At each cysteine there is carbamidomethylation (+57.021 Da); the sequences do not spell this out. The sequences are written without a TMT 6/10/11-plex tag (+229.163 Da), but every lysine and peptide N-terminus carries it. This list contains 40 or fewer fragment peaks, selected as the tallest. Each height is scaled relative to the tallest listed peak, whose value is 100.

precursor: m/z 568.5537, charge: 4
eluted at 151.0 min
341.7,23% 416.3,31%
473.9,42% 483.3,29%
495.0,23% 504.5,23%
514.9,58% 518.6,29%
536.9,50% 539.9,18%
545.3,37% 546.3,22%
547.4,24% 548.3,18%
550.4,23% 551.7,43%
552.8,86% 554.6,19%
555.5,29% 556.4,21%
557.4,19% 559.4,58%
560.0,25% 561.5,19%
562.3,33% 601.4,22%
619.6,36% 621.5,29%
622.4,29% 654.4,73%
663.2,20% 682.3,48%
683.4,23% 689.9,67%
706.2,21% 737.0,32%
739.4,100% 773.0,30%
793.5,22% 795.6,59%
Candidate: FDYKDPTFLNLM(ox)HR (90%)
Formula: C99[13C]8H161N23[15N]2O27S | Calculated mass: 2270.1924 Da | Precursor mass error: -2.9 ppm | Explained intensity: 9% | Backbone bonds with an ion: 4 of 13 | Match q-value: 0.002 | Protein's organism: Rattus norvegicus | Precursor neutral mass: 2270.186 Da | Residues the ladder does not order: F1-Y3, K4-T7, N10-R14
Peak assignments:
341.7,23%[?] 416.3,31%[?]
473.9,42%[y7²⁺] 483.3,29%[?]
495.0,23%[?] 504.5,23%[?]
514.9,58%[?] 518.6,29%[?]
536.9,50%[?] 539.9,18%[y11³⁺]
545.3,37%[?] 546.3,22%[?]
547.4,24%[?] 548.3,18%[?]
550.4,23%[?] 551.7,43%[?]
552.8,86%[?] 554.6,19%[?]
555.5,29%[?] 556.4,21%[?]
557.4,19%[?] 559.4,58%[?]
560.0,25%[?] 561.5,19%[?]
562.3,33%[?] 601.4,22%[?]
619.6,36%[?] 621.5,29%[?]
622.4,29%[?] 654.4,73%[?]
663.2,20%[b7²⁺] 682.3,48%[?]
683.4,23%[?] 689.9,67%[?]
706.2,21%[?] 737.0,32%[b8²⁺]
739.4,100%[?] 773.0,30%[?]
793.5,22%[b9²⁺] 795.6,59%[?]

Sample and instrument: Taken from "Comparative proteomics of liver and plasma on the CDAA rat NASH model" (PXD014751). The sample material stems from Rattus norvegicus. Experimental condition: strain: Han Wistar (RjHan:WI); time: 12 weeks on diet; diet: CDAA and CSAA animals mixed in one TMT plex. For digestion, trypsin was used. Note that the data were acquired on Orbitrap Fusion Lumos with CID fragmentation. Fragment masses are of low resolution, good to about 0.5 m/z.